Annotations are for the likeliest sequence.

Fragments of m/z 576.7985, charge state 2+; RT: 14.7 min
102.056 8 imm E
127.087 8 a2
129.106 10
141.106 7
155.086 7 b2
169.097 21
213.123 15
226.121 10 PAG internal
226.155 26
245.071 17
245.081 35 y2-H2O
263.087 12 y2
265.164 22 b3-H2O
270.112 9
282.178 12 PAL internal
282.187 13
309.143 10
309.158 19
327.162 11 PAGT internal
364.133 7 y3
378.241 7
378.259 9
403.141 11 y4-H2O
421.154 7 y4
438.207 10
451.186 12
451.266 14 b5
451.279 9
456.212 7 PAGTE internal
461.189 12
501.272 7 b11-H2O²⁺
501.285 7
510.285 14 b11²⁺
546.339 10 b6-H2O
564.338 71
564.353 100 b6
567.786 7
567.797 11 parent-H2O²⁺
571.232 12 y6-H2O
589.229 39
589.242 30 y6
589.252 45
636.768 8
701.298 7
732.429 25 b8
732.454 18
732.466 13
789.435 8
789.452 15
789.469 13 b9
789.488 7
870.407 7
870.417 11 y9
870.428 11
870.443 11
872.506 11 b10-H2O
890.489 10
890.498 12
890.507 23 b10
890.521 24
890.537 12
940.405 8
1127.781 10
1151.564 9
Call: GPKPALPAGTED, probability 99%
Modified residues: none | Molecular formula: C50H81N13O18 | Error: +0.2 ppm | Share of listed intensity explained: 44% | Cleavages seen: 8 of 11 | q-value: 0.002 | Neutral mass: 1151.582 Da | Order not shown by the fragments: G1-P2, P4-A5, P7-A8

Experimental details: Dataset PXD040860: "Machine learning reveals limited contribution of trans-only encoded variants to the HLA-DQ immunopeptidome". Organism: Homo sapiens. No protease was added before measurement. The spectra were recorded on TripleTOF 5600.